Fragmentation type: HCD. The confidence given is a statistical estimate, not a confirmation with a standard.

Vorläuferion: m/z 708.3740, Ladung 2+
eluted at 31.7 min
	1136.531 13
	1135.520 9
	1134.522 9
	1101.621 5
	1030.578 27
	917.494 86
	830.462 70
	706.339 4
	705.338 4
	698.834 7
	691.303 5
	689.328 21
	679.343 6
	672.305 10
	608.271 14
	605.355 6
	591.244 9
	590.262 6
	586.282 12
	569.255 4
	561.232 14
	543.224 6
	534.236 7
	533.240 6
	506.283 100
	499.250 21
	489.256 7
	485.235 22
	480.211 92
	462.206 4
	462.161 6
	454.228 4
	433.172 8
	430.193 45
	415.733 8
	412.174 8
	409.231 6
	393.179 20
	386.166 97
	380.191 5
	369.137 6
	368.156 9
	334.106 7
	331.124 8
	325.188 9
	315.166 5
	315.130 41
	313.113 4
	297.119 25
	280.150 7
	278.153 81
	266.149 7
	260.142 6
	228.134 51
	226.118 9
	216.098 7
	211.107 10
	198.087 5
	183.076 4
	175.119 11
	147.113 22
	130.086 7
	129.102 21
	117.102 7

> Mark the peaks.
y1+ at 175.119, y3+ at 409.231, y4+ at 506.283, y5+ at 605.355, y7+ at 830.462, y7++ at 415.733, y8+ at 917.494, y9+ at 1030.578, y10+ at 1101.621, b3+ at 315.130, b4+ at 386.166, b5+ at 499.250, b6+ at 586.282, y4-NH3+ at 489.256, b2-H2O+ at 183.076, b3-H2O+ at 297.119, b4-H2O+ at 368.156, b4-NH3+ at 369.137, b6-NH3+ at 569.255, internal TN-H2O at 198.087, internal TN at 216.098, internal PQ at 226.118, internal QV at 228.134, internal PQV at 325.188

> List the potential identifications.
[+42.0106]-GTNAISPQVPPHR [secure]

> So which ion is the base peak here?
The signal at m/z 506.283 corresponds to y4+, namely the last 4 residues (PPHR), charge 1+.

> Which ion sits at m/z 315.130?
For m/z 315.130, the assignment is b3+: the first 3 residues (GTN), charge 1+.

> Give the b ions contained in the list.
b3, b4, b5 and b6.

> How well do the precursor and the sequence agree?
We calculate m/z 708.3731, so the error is +1.2 ppm.